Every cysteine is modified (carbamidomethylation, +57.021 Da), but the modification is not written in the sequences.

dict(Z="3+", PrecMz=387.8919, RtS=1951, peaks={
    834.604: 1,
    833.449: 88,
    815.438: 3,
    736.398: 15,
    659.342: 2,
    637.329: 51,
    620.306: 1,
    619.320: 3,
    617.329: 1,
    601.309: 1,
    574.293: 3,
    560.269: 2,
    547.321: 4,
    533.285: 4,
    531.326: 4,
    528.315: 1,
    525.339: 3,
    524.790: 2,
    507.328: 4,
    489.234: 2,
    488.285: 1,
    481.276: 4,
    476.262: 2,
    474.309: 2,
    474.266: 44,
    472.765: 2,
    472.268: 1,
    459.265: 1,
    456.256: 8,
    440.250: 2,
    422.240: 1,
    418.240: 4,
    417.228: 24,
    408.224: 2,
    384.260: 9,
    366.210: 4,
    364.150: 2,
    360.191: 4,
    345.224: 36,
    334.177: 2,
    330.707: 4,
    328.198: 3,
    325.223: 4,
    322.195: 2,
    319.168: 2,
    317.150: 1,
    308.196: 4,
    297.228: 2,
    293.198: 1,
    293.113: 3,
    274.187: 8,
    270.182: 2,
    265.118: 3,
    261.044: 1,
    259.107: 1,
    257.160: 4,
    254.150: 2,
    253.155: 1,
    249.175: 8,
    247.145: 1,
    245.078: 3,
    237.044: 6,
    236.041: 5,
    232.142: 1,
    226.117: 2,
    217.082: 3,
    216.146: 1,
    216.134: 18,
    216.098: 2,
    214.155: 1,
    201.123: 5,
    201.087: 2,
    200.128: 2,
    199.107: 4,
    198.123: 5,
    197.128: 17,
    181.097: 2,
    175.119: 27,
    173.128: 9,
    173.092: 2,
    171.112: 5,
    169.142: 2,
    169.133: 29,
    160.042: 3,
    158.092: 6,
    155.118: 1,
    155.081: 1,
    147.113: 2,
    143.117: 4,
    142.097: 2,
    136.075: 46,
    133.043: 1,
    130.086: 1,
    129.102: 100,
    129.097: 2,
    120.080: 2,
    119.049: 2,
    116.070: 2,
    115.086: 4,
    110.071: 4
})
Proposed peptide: LSKPVYEAVR
ID confidence: 99%
Not ruled out: none
Mods: none; Molecular formula: C53H88N14O15; Precursor mass error: -1.3 ppm; Matched intensity: 68%; Bond coverage: 9 of 9; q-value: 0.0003; Precursor neutral mass: 1160.654 Da
Fragment annotation: 136.075 imm. Y; 143.117 internal AV-CO; 158.092 y1-NH3+; 169.133 internal PV-CO; 171.112 internal AV; 173.092 internal EA-CO; 173.128 a2+; 175.119 y1+; 197.128 internal PV; 198.123 internal SK-H2O; 201.087 internal EA; 201.123 b2+; 216.134 internal SK; 257.160 y2-NH3+; 265.118 internal YE-CO; 274.187 y2+; 293.113 internal YE; 319.168 y5++; 325.223 internal KPV; 328.198 y3-NH3+; 345.224 y3+; 360.191 y6-NH3++; 364.150 internal YEA; 408.224 y7-H2O++; 417.228 y7++; 456.256 y4-H2O+; 472.268 y8-H2O++; 472.765 y8-NH3++; 474.266 y4+; 481.276 y8++; 488.285 internal KPVY; 489.234 internal PVYE; 507.328 b5-H2O+; 524.790 y9++; 525.339 b5+; 560.269 internal PVYEA; 619.320 y5-H2O+; 620.306 y5-NH3+; 637.329 y5+; 659.342 internal PVYEAV; 736.398 y6+; 815.438 y7-H2O+; 833.449 y7+

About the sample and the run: Experimental condition: organism: Brassica napus; material: rapeseed protein isolate; extract: alkaline extraction, acid precipitation, soluble at pH 7.2, ultrafiltration 3 kDa. Protease for the digest: trypsin. Spectra were acquired by HCD fragmentation; the instrument was Orbitrap Exploris 480.